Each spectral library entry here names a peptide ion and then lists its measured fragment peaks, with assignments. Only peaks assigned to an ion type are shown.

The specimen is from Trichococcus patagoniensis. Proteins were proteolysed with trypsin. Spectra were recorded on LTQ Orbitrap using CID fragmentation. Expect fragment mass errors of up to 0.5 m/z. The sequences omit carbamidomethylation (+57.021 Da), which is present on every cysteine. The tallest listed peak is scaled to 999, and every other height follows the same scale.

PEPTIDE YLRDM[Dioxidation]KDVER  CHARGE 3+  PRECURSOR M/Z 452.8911
<pre>
Masse 175.16, Int. 54 [y(1)]
Masse 304.10, Int. 75 [y(2)]
Masse 403.14, Int. 166 [y(3)]
Masse 404.19, Int. 56 [y(3) M+1]
Masse 405.26, Int. 999 [a(3) or y(6)++]
Masse 477.87, Int. 198 [b(7)++]
Masse 518.24, Int. 244 [y(4)]
Masse 519.23, Int. 38 [y(4) M+1]
Masse 540.85, Int. 258 [y(8)++]
Masse 548.22, Int. 700 [b(4)]
Masse 549.19, Int. 162 [b(4) M+1]
Masse 597.50, Int. 218 [y(9)++]
Masse 711.26, Int. 107 [b(5)]
</pre>
Reliability: probable

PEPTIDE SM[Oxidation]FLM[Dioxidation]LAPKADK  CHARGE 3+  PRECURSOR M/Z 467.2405
<pre>
Masse 234.95, Int. 67 [b(2)]
Masse 453.25, Int. 46 [y(8)++]
Masse 510.13, Int. 256 [y(9)++]
Masse 558.37, Int. 56 [y(5)]
Masse 559.37, Int. 12 [y(5) M+1]
Masse 583.40, Int. 999 [y(10)++]
Masse 657.08, Int. 31 [y(11)++]
Masse 742.40, Int. 26 [y(7)]
</pre>
Reliability: probable